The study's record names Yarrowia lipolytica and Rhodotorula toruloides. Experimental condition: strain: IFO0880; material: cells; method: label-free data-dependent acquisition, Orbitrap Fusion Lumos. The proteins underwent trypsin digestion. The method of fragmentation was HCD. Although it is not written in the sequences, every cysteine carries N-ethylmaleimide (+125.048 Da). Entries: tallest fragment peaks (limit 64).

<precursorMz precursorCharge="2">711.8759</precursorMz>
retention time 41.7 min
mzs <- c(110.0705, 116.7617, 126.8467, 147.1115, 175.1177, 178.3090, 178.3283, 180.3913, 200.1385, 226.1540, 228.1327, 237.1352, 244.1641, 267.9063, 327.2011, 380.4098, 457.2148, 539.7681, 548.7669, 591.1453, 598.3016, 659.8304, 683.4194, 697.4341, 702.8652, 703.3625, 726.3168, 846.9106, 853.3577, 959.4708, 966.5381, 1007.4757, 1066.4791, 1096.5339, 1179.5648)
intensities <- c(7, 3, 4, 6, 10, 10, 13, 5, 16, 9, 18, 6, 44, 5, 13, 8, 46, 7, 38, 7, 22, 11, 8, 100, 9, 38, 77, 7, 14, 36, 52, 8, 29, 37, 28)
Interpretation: RQGDGPDPIAQLR [highly likely]
PTMs: none
Precursor mass error: -0.2 ppm
Matched intensity: 45%
Residues the ladder does not order: R1-D4, G5-D7, P8-A10, Q11-L12
Annotation:
175.12: y(1)
697.43: y(6)
966.54: y(9)
457.21: b(4)
726.32: b(7)
1007.48: b(10)
702.87: p-H2O(2+)
703.36: p-NH3(2+)